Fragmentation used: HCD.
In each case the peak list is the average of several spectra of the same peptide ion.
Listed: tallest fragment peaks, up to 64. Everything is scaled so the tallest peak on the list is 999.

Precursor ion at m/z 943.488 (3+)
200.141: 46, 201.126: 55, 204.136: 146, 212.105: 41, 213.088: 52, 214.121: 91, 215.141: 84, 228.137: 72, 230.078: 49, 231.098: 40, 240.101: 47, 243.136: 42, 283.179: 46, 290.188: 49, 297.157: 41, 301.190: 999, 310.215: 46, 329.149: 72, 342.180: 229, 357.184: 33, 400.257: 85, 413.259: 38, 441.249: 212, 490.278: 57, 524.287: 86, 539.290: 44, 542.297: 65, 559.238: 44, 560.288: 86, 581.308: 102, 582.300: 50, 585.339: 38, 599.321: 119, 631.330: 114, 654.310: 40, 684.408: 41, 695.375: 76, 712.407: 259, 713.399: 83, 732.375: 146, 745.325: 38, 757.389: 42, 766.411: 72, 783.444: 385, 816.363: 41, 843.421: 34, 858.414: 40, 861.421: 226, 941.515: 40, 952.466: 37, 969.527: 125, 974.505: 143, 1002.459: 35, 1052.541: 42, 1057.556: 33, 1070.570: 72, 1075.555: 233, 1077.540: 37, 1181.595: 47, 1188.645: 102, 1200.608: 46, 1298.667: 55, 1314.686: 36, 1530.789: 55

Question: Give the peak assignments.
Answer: {"301.190": "y_3", "783.444": "b_8", "712.407": "b_7", "1075.555": "y_10", "342.180": "b_3", "861.421": "y_8", "441.249": "b_4", "732.375": "y_7", "204.136": "y_2", "974.505": "y_9", "969.527": "b_9", "599.321": "b_6", "631.330": "y_6", "1188.645": "y_11", "581.308": "b_6-H2O", "214.121": "b_2", "560.288": "y_5", "524.287": "b_5-H2O", "400.257": "y_4", "215.141": "internal LT", "713.399": "b_7 M+1", "695.375": "b_7-NH3", "329.149": "internal VGGD", "766.411": "b_8-NH3", "228.137": "internal QV", "1070.570": "b_10", "542.297": "b_5", "1530.789": "y_15", "201.126": "internal VT", "213.088": "internal TE-H2O", "582.300": "b_6-NH3", "230.078": "internal GGD", "1181.595": "b_11-H2O", "200.141": "internal QV-CO", "283.179": "y_3-H2O", "243.136": "internal IE", "757.389": "y_15-NH3(2+)", "684.408": "a_7", "231.098": "internal TE", "413.259": "a_4"}

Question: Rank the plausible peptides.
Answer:
  [Carbamidomethyl]-VGQVTGLAWTEVGGDLLTIETAC[Carbamidomethyl]VPGK (very high)

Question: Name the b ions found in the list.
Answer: b2, b3, b4, b5, b6, b7, b8, b9 and b10.